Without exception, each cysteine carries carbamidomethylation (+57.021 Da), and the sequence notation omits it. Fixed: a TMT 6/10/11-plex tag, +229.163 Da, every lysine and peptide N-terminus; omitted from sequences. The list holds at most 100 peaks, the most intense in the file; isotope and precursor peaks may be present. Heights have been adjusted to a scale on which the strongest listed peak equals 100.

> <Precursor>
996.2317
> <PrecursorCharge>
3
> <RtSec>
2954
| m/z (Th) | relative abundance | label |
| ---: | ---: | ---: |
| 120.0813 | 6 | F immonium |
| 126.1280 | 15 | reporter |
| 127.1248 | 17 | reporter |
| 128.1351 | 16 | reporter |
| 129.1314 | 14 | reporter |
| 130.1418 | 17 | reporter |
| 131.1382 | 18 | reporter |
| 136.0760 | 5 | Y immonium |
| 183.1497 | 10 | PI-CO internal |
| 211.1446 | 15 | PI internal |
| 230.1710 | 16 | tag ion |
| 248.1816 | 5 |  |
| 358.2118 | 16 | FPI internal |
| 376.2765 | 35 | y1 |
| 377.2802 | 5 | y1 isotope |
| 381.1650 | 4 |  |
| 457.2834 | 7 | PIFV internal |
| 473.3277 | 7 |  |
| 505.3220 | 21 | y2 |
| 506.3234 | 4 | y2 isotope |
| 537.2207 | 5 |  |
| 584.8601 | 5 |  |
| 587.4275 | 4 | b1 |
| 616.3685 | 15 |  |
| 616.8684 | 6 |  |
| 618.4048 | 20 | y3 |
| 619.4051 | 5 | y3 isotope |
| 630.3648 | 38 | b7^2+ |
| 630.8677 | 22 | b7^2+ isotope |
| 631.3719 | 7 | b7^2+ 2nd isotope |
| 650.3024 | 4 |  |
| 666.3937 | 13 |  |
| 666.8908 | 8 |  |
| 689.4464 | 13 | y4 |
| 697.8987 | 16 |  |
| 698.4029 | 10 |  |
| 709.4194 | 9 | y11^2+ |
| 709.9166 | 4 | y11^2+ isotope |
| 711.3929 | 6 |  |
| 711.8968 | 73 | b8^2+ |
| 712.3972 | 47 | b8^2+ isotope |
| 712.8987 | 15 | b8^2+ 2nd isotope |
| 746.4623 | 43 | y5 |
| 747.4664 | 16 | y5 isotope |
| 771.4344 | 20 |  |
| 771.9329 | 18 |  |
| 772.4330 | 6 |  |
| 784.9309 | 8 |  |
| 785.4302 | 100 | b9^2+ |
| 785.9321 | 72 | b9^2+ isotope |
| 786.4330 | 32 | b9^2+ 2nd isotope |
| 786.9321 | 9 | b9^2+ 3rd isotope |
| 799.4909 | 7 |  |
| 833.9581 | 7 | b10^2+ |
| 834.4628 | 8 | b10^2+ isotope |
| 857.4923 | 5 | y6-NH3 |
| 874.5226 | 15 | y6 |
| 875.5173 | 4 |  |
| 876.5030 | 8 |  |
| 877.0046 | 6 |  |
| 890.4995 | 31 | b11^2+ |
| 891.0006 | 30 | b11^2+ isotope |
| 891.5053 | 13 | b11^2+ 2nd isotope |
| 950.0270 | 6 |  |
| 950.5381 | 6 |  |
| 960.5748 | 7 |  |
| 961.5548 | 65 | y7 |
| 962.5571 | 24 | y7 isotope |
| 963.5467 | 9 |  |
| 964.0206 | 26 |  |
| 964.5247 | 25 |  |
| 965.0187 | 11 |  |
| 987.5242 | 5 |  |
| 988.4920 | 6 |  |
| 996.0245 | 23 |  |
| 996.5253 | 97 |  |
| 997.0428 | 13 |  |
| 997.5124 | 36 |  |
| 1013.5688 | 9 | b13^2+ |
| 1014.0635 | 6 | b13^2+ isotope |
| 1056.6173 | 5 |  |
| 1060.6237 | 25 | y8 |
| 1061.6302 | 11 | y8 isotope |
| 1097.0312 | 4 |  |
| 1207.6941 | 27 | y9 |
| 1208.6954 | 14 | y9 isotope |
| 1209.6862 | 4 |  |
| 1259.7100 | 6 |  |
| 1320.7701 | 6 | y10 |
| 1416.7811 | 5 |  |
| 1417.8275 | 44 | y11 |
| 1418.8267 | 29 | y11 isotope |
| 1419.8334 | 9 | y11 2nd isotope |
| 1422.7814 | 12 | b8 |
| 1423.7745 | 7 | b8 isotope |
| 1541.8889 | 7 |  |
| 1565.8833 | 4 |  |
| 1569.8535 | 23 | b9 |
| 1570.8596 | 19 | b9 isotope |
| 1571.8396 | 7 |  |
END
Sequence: KLGVENCYFPIFVSQGALEK (99%)
Precursor mass error: +4.2 ppm
Matched intensity: 71%
Bond coverage: 14 of 19
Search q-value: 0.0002
Measured neutral mass: 2985.673 Da

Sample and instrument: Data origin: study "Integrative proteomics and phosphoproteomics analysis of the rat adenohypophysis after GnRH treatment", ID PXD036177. Sample from Rattus norvegicus. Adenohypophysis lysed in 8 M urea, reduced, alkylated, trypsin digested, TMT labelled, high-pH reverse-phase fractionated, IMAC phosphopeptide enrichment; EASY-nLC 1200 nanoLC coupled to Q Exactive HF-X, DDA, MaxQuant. Sample details: material: adenohypophysis; multiplexed conditions: negative control and GnRH (gonadorelin) treated. Proteolytic enzyme: trypsin. Spectra were acquired by HCD fragmentation.